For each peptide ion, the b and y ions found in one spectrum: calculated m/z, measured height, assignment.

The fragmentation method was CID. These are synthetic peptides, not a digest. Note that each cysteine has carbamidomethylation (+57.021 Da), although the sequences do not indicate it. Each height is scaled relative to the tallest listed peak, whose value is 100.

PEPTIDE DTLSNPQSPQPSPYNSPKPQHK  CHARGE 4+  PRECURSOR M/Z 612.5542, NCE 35
* 217.082 [5] [b2]
* 245.482 [1] [y6^3]
* 284.172 [2] [y2]
* 312.507 [10] [y8^3]
* 330.166 [5] [b3]
* 399.212 [5] [y10^3]
* 411.235 [1] [y7^2]
* 412.230 [2] [y3]
* 417.198 [5] [b4]
* 428.223 [4] [y11^3]
* 460.574 [24] [y12^3]
* 468.257 [2] [y8^2]
* 503.260 [2] [y13^3]
* 509.283 [2] [y4]
* 531.241 [17] [b5]
* 535.611 [100] [y14^3]
* 549.788 [2] [y9^2]
* 564.622 [29] [y15^3]
* 598.315 [10] [y10^2]
* 628.294 [2] [b6]
* 639.659 [94] [y17^3]
* 641.831 [4] [y11^2]
* 677.673 [9] [y18^3]
* 690.357 [94] [y12^2]
* 706.684 [26] [y19^3]
* 734.431 [2] [y6]
* 744.378 [17] [y20^3]
* 754.386 [3] [y13^2]
* 756.352 [11] [b7]
* 767.701 [2] [b21^3]
* 802.913 [34] [y14^2]
* 843.384 [23] [b8]
* 846.429 [10] [y15^2]
* 940.437 [1] [b9]
* 1068.496 [3] [b10]

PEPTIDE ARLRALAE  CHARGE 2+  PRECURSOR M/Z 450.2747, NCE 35
* 148.060 [37] [y1]
* 219.098 [49] [y2]
* 228.146 [19] [b2]
* 249.169 [28] [b4^2]
* 284.688 [23] [b5^2]
* 332.182 [15] [y3]
* 336.706 [2] [y6^2]
* 341.230 [43] [b3]
* 376.748 [100] [b7^2]
* 403.219 [12] [y4]
* 414.756 [17] [y7^2]
* 497.331 [14] [b4]
* 559.320 [19] [y5]
* 568.368 [24] [b5]
* 672.404 [68] [y6]
* 681.452 [4] [b6]
* 752.489 [8] [b7]

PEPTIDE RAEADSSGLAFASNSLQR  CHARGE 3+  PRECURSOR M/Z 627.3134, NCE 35
* 303.178 [21] [y2]
* 416.262 [14] [y3]
* 444.215 [14] [b9^2]
* 461.741 [14] [y8^2]
* 479.733 [43] [b10^2]
* 497.259 [7] [y9^2]
* 503.294 [14] [y4]
* 553.267 [36] [b11^2]
* 553.801 [14] [y10^2]
* 582.312 [7] [y11^2]
* 588.786 [100] [b12^2]
* 617.337 [29] [y5]
* 689.323 [14] [b14^2]
* 704.369 [36] [y6]
* 732.839 [29] [b15^2]
* 774.338 [14] [b8]
* 775.406 [43] [y7]
* 789.381 [21] [b16^2]
* 853.411 [64] [b17^2]
* 887.422 [7] [b9]
* 922.474 [14] [y8]
* 958.459 [21] [b10]

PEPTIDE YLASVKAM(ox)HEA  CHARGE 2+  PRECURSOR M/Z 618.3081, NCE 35
* 277.155 [37] [b2]
* 348.192 [4] [b3]
* 356.156 [12] [y3]
* 435.224 [10] [b4]
* 444.716 [23] [y8^2]
* 480.234 [52] [y9^2]
* 503.192 [7] [y4]
* 509.263 [13] [b9^2]
* 534.292 [4] [b5]
* 536.776 [15] [y10^2]
* 574.229 [100] [y5]
* 662.387 [5] [b6]
* 702.324 [37] [y6]
* 733.424 [4] [b7]
* 801.392 [10] [y7]
* 880.460 [13] [b8]
* 888.424 [20] [y8]
* 959.461 [41] [y9]
* 1017.519 [16] [b9]